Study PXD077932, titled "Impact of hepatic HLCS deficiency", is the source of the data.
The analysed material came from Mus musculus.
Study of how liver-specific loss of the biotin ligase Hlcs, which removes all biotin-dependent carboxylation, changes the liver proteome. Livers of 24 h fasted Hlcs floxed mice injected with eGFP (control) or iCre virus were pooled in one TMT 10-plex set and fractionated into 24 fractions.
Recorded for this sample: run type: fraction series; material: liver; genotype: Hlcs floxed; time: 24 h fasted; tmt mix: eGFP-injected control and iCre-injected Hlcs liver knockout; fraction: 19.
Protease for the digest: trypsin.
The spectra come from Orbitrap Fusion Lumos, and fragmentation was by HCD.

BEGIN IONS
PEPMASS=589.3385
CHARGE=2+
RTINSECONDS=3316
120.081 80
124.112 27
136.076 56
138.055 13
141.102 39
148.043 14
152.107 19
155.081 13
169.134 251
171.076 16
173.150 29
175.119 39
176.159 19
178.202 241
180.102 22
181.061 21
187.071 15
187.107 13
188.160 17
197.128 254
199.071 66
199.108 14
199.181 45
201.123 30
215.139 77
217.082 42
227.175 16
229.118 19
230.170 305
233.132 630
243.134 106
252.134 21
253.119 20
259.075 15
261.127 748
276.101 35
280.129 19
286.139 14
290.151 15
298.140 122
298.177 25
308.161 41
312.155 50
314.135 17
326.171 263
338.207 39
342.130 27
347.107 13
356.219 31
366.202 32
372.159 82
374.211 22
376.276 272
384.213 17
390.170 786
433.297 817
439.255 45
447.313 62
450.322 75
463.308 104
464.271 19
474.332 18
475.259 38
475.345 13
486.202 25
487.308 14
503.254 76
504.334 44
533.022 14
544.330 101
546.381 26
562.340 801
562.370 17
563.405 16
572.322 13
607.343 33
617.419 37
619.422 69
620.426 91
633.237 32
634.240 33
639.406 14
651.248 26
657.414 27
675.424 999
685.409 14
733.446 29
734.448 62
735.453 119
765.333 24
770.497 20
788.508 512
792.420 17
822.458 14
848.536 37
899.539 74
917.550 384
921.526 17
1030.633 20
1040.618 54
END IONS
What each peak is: {"y1": 376.276, "y2": 433.297, "y3": 562.340, "y4": 675.424, "y5": 788.508, "y6": 917.550, "y7": 1030.633, "b2": 261.127, "b3": 390.170, "b4": 503.254, "y3-H2O": 544.330, "y4-H2O": 657.414, "y5-H2O": 770.497, "y6-H2O": 899.539, "b2-CH4SO": 197.128, "b3-CH4SO": 326.171, "b3-H2O": 372.159, "b4-CH4SO": 439.255, "a2": 233.132, "a4": 475.259, "internal EG": 187.071, "internal IL-CO": 199.181, "internal LE-CO": 215.139, "internal IL": 227.175, "internal LE": 243.134, "internal LEI-H2O": 338.207, "internal LEI": 356.219, "intact tag": 230.170}
Best match: M[Oxidation]LEILEGK[TMT6plex], probability 0.99
Cleavages seen: 7 of 7 | Taxon: Mus musculus | Observed mass: 1176.662 Da | Order taken from the database: none